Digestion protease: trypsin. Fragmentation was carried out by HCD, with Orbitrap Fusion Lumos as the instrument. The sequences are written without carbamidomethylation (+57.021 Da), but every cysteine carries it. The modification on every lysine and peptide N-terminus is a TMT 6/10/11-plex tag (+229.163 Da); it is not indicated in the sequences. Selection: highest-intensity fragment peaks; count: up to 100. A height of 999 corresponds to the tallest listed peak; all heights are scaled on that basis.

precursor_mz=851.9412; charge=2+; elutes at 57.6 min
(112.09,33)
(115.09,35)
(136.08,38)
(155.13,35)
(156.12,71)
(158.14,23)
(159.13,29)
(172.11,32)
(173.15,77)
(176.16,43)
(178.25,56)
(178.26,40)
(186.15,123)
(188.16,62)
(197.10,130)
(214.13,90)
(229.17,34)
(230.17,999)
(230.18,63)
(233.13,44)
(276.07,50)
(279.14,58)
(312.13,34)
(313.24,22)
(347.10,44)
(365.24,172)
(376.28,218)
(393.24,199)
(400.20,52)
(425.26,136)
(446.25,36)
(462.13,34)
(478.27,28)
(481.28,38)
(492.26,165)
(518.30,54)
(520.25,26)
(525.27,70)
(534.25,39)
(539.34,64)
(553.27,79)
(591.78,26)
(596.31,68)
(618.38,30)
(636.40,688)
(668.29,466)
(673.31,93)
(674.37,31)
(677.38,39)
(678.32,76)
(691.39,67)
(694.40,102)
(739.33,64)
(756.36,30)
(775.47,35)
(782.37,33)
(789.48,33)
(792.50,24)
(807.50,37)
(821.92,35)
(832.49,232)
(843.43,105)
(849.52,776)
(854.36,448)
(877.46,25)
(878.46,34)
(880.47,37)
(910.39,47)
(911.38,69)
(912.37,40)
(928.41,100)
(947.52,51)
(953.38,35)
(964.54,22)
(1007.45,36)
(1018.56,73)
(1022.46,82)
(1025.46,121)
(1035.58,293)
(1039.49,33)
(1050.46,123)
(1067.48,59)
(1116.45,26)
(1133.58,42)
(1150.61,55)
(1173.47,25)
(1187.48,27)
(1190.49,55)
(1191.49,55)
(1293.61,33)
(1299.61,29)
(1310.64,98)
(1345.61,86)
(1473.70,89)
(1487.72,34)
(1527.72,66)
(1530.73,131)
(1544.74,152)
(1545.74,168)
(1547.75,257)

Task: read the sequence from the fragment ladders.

For the precursor at m/z 851.9412 in charge state 2+, the neutral mass is 1701.868 Da.

Take water plus a proton (19.018) as the start and read the y series from the C-terminus:
y1 376.28: +357.26 = K(+229.16)
y2 539.34: +163.06 = Y
y3 636.40: +97.06 = P
y4 792.50: +156.10 = R
y5 849.52: +57.02 = G
y6 964.54: +115.02 = a mass that would fit D
y7 1035.58: +71.04 = A
y8 1150.61: +115.03 = D
y9 1310.64: +160.03 = C(+57.02)
Mass difference, last y ion to MH+: 392.24 = Y with the terminal +229.16

Start at 1.007 (a proton) and follow the b series from the N-terminus:
b1 393.24: +392.23 = Y with the terminal +229.16
b2 553.27: +160.03 = C(+57.02)
b3 668.29: +115.02 = D
b4 739.33: +71.04 = A
b5 854.36: +115.03 = a mass that would fit D
b6 911.38: +57.02 = G
b7 1067.48: +156.10 = R
Going from the last b ion to the whole peptide (MH+ minus water): 617.38 = a gap, not read here

Combined: YCDA[115.03]GRPYK. These steps give only the mass of each gap.

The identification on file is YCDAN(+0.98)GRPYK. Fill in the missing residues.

N(+0.98) accounts for the 115.03 gap (calc. 115.027).
Whole peptide: calculated 1701.855 Da, measured 1701.868.

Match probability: 0.99
Explained peaks:
- 230.17: cleaved tag
- 849.52: y5
- 636.40: y3
- 668.29: b3
- 854.36: b5
- 1035.58: y7
- 832.49: y5-NH3
- 376.28: y1
- 393.24: b1
- 365.24: a1
- 425.26: y5(2+)
- 1050.46: b7-NH3
- 843.43: parent-NH3(2+)
- 1310.64: y9
- 214.13: int GR
- 553.27: b2
- 1018.56: y7-NH3
- 525.27: a2
- 911.38: b6
- 739.33: b4
- 539.34: y2
- 1067.48: b7
- 1150.61: y8
- 518.30: y7(2+)
- 400.20: int AN(+0.98)GR
- 947.52: y6-NH3
- 276.07: int CD
- 347.10: int CDA
- 1133.58: y8-NH3
- 534.25: b7(2+)
- 136.08: imm. Y
- 775.47: y4-NH3
- 462.13: int CDAN(+0.98)
- 1039.49: a7
- 112.09: imm. R-NH3
- 1293.61: y9-NH3
- 618.38: y3-H2O
- 792.50: y4
- 964.54: y6